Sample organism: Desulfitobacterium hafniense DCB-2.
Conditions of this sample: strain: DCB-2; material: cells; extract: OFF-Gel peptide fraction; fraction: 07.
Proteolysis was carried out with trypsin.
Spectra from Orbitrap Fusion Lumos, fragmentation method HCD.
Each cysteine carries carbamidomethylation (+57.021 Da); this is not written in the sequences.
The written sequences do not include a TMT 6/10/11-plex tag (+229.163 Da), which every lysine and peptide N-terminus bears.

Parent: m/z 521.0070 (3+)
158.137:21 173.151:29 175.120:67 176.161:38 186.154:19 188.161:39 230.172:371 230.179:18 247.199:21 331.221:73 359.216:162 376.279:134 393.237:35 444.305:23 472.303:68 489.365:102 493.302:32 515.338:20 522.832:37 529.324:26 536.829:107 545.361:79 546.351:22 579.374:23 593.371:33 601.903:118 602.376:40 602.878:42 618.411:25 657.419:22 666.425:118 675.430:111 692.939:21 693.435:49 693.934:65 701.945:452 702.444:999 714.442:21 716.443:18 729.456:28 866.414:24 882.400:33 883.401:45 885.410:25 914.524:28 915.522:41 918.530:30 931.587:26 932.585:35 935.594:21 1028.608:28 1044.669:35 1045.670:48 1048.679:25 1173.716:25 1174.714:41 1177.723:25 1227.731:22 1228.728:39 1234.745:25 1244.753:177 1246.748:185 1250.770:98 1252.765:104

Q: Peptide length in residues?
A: 8 residues long.

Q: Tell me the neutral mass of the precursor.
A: Using (m/z − 1.00728) × 3, the mass is 1559.999 Da.

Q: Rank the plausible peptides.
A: ELGKGEIK
Probability: 99%
Other candidates: none close

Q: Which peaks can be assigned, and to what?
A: 230.172 -> tag ion; 331.221 -> a1; 359.216 -> b1; 376.279 -> y1; 444.305 -> a2; 472.303 -> b2; 489.365 -> y2; 529.324 -> b3; 536.829 -> b6(2+); 545.361 -> y6(2+); 593.371 -> b7(2+); 601.903 -> y7(2+); 618.411 -> y3; 657.419 -> y4-18; 675.430 -> y4